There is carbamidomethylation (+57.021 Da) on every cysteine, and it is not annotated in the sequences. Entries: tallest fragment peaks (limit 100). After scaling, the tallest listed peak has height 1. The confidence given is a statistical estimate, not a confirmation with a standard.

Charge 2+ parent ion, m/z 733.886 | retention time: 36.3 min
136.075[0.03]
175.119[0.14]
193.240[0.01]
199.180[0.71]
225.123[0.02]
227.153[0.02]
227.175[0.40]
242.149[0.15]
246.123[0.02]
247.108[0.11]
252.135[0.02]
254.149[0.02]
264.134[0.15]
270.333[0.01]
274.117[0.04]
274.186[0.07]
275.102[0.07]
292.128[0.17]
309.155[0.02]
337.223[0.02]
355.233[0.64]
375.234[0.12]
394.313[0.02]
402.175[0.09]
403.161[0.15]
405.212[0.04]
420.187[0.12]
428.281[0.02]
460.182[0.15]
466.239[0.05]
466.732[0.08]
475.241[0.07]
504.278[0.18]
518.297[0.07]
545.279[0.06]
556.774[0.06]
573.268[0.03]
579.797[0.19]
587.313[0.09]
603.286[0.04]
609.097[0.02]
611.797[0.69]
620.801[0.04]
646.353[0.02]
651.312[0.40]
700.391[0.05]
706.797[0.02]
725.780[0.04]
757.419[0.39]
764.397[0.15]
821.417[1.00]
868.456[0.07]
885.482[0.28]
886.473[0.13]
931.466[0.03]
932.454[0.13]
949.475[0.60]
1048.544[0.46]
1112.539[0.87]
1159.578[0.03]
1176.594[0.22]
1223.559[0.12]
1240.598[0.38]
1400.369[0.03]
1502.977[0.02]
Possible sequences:
#1 IIQYQGIM(+15.99)ETVR (prob. 99%)
Monoisotopic mass: 1465.7599 Da
Bond coverage: 10 of 11
From protein: T-cell surface glycoprotein CD1b (CD1B, P29016)
Residues: 166-177
Organism: Homo sapiens
Neutral mass: 1465.757 Da
Peaks accounted for:
mz,ion
821.42,y7
1112.54,y9
199.18,a2
611.80,y10-H2O(2+)
355.23,b3
949.48,y8
1048.54,y9-CH4SO
651.31,y5
227.18,b2
757.42,y7-CH4SO
1240.60,y10
885.48,y8-CH4SO
1176.59,y10-CH4SO
504.28,y4
292.13,internal QY
242.15,internal IQ
264.13,internal QY-CO
764.40,y6
175.12,y1
932.45,y8-NH3
1223.56,y10-NH3
420.19,internal QYQ
375.23,y3
587.31,y5-CH4SO
466.73,y8-NH3(2+)
274.19,y2
475.24,y8(2+)
518.30,b4
556.77,y9(2+)
466.24,y8-H2O(2+)
620.80,y10(2+)
405.21,internal IQY
136.08,Y immonium
931.47,y8-H2O
646.35,b5
337.22,b3-H2O

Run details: Species sampled: Homo sapiens. Precursors were fragmented using HCD.